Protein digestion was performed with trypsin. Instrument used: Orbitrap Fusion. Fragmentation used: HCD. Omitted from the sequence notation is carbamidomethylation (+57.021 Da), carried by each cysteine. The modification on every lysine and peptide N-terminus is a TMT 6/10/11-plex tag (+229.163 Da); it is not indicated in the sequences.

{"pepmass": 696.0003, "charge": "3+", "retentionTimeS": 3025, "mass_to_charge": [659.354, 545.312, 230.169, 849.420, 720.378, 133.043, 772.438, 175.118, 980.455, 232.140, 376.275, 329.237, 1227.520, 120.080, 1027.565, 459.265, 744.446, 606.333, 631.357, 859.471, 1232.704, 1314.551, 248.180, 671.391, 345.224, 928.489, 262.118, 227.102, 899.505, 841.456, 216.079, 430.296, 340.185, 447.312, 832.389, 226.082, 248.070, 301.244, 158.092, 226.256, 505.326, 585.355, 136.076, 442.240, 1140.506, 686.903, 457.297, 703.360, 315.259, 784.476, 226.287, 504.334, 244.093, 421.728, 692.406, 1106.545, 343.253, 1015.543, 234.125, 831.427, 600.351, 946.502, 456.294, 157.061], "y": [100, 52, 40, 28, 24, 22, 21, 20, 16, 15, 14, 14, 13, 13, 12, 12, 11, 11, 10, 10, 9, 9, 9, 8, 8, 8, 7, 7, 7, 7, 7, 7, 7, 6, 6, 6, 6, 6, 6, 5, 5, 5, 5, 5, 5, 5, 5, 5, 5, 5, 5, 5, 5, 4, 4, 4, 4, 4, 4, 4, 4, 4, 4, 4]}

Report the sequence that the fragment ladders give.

The precursor is at m/z 696.0003, its charge is 3+, and its neutral mass is 2084.979 Da.

In the y series, reading runs from the C-terminus and begins at water plus a proton (19.018):
y1 175.118: +156.100 = R
y2 232.140: +57.022 = G
y3 345.224: +113.084 = L/I
y4 459.265: +114.041 = N
y5 606.333: +147.068 = F
y6 720.378: +114.045 = N
y7 849.420: +129.042 = E
y8 980.455: +131.035 = M
y10 1227.520: +247.065 = a gap consistent with C(+57.02) + S
y11 1314.551: +87.031 = S
What is left from the last y ion to MH+: 771.44 = an unassigned stretch

b ladder (N-terminus first), start = proton (1.007):
b1 329.237: +328.230 = V with the terminal +229.16
b3 545.312: +216.075 = a gap consistent with D + T, or E + S
b4 659.354: +114.042 = N
b5 772.438: +113.084 = L/I
b6 859.471: +87.033 = S
b7 946.502: +87.031 = S

Between the cleavages of b 946.502 and y 980.455, by the precursor mass: 160.04 = C(+57.02)

Sequence with mass gaps: V(216.075 Da)NLSSCMENFNLGR. L stands for leucine or isoleucine, which have the same mass.

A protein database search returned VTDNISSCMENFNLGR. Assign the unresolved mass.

Gap 216.075 -> TD (216.075)
Whole peptide: calculated 2084.982 Da, measured 2084.979.

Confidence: firm, 99%
Peak assignments: 175.12: y1, 232.14: y2, 345.22: y3, 459.27: y4, 606.33: y5, 720.38: y6, 849.42: y7, 980.46: y8, 1227.52: y10, 1314.55: y11, 329.24: b1, 545.31: b3, 659.35: b4, 772.44: b5, 859.47: b6, 946.50: b7, 158.09: y1-NH3, 442.24: y4-NH3, 832.39: y7-NH3, 841.46: b6-H2O, 928.49: b7-H2O, 301.24: a1, 631.36: a4, 744.45: a5, 226.08: internal EN-H2O, 234.13: internal NF-CO, 244.09: internal EN, 248.07: internal SC, 262.12: internal NF, 120.08: imm. F, 133.04: imm. C(cam), 230.17: tag ion